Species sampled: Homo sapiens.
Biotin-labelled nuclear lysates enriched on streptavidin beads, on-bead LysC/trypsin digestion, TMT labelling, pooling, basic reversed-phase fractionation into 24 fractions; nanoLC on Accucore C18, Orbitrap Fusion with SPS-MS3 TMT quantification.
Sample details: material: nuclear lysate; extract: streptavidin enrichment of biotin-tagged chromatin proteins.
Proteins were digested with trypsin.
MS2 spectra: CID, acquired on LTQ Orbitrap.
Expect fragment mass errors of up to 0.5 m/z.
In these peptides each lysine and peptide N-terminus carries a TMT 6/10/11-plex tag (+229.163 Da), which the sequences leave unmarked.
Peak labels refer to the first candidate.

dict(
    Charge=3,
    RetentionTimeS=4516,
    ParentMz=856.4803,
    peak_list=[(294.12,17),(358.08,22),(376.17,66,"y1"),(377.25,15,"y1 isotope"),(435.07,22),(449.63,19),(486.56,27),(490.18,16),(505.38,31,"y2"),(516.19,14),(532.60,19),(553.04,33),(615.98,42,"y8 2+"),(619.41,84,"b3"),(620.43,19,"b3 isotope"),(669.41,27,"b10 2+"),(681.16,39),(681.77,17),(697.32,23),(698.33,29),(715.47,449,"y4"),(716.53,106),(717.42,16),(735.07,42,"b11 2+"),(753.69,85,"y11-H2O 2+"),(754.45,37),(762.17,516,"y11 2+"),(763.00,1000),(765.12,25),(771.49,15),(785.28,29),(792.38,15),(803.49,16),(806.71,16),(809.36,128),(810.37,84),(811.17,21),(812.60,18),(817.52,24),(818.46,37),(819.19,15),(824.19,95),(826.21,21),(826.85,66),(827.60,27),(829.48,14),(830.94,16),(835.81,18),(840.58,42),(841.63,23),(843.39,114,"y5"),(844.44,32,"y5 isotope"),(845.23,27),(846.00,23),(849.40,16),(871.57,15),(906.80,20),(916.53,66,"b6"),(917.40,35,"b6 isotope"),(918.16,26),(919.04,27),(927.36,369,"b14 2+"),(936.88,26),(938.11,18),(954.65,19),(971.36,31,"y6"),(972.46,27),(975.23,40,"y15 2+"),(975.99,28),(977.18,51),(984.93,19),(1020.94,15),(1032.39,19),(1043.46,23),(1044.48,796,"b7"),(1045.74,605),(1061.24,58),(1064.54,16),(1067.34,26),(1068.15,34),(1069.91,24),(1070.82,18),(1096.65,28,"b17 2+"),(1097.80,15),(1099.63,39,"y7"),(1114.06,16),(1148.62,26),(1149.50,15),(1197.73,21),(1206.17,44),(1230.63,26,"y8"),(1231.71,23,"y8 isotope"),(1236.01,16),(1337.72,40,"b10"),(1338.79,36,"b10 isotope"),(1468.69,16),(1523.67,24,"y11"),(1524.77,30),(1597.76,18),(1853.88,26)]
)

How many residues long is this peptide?
18 residues in total.

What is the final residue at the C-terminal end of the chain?
Lysine [K].

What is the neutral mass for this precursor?
It comes to 2566.419 Da, via (m/z − 1.00728) × 3.

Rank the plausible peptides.
#1 LFEPSLQPPVMQQQPLEK	confident, 99%

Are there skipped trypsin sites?
Missed sites: 0.

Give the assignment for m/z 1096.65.
The identity of the m/z 1096.65 peak is b17 2+: the first 17 residues (LFEPSLQPPVMQQQPLE), charge 2+.

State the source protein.
Nonsense-mediated mRNA decay factor SMG7 (SMG7, Q92540), residues 830 to 847.